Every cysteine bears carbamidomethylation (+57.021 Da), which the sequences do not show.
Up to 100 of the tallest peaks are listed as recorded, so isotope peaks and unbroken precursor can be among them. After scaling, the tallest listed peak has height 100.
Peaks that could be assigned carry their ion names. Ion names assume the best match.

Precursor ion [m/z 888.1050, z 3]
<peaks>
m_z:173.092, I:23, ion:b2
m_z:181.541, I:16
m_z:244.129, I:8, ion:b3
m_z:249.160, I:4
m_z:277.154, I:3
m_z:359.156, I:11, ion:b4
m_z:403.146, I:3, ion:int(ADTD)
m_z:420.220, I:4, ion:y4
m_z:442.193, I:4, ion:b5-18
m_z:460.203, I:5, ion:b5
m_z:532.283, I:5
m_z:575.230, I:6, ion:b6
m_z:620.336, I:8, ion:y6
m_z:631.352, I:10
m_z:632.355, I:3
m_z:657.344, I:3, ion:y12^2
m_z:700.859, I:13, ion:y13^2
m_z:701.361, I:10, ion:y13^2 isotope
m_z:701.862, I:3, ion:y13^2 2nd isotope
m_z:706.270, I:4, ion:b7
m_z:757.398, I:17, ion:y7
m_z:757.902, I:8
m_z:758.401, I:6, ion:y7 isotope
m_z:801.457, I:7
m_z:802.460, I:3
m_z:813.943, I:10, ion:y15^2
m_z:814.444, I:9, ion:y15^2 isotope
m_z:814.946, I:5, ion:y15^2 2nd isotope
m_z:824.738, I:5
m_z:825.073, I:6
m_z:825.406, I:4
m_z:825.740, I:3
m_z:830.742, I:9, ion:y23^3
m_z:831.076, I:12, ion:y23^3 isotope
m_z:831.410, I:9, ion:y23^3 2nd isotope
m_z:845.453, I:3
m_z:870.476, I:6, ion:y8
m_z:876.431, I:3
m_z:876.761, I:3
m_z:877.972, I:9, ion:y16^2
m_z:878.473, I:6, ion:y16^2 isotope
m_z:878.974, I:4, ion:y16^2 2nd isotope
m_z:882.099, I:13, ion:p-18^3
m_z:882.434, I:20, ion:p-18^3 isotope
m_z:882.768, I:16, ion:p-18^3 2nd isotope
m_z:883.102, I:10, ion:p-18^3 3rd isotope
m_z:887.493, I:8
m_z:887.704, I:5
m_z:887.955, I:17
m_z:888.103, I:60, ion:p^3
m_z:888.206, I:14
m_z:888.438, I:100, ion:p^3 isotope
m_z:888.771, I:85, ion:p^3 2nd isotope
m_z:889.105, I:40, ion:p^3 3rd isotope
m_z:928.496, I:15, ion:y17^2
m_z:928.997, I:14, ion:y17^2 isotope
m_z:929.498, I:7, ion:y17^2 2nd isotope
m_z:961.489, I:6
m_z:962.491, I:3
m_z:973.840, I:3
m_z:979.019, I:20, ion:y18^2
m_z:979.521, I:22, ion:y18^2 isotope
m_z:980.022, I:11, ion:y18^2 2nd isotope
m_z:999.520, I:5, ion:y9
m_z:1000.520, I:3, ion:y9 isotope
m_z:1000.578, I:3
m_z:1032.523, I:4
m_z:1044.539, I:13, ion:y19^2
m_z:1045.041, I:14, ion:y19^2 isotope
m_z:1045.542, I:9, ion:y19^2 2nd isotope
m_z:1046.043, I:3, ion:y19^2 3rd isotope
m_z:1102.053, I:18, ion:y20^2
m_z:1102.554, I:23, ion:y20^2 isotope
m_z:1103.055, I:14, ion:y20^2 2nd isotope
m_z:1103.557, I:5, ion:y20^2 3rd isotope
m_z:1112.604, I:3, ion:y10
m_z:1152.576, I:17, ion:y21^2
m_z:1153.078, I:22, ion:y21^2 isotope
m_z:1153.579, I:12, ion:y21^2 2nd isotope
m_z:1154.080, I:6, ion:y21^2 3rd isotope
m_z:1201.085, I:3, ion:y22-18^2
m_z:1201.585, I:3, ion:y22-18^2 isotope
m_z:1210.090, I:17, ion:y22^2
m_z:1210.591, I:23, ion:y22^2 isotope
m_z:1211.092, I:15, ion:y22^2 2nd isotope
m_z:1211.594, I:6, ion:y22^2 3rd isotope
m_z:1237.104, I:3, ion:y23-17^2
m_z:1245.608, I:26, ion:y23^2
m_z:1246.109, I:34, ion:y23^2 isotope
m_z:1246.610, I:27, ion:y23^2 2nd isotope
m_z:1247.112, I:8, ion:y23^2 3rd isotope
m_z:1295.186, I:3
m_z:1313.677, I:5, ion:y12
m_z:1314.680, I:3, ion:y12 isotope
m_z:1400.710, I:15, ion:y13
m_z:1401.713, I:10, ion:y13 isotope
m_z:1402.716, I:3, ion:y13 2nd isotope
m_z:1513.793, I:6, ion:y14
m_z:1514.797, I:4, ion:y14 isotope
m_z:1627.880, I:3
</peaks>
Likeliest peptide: TAADTDMTTQLISSNLELHSLSTGR
How sure: near certain, 99%
Formula: C109H184N32O43S
Bond coverage: 18 of 24
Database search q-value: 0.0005
Taxon: Homo sapiens
Measured neutral mass: 2661.293 Da

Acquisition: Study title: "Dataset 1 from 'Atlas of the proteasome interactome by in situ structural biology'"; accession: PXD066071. Sample organism: Homo sapiens. Recorded for this sample: treatment: in situ SDA crosslinking with UV; fraction: SEC fraction 5. Peptides were generated by digestion with trypsin. Spectra were acquired on Orbitrap Eclipse.